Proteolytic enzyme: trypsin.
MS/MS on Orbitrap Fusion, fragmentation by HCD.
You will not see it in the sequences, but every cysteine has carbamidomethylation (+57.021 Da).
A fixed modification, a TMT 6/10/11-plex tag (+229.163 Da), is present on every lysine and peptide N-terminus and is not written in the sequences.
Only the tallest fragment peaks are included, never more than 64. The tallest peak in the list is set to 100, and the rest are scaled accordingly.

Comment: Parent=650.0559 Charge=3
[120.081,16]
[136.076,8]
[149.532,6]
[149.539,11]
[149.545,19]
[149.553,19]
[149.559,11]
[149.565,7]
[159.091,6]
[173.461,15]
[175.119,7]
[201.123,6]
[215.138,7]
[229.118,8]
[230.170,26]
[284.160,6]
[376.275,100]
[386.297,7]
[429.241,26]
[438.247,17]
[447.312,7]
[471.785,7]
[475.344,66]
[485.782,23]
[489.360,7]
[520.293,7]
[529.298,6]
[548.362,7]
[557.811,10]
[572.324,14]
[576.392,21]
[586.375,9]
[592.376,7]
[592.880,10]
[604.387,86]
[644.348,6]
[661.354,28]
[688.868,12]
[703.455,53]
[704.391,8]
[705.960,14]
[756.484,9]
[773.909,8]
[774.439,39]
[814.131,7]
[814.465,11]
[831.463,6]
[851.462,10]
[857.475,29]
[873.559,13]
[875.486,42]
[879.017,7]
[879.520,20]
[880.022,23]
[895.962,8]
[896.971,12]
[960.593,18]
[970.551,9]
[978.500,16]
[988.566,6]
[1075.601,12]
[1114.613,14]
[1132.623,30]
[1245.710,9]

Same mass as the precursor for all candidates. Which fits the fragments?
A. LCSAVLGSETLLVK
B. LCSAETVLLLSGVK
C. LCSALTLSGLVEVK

C, which is LCSALTLSGLVEVK. How many b and y ions does each candidate match? 3 for A, 3 for B and 13 for C.

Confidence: 0.99
What each peak is:
internal LS	201.123
internal LT	215.138
internal VE	229.118
whole tag	230.170
y1	376.275
y2	475.344
y3-H2O	586.375
y3	604.387
b4	661.354
y4	703.455
b5	774.439
b6-H2O	857.475
y6	873.559
b6	875.486
y7	960.593
b7-H2O	970.551
b7	988.566
b8	1075.601
b9-H2O	1114.613
b9	1132.623
b10	1245.710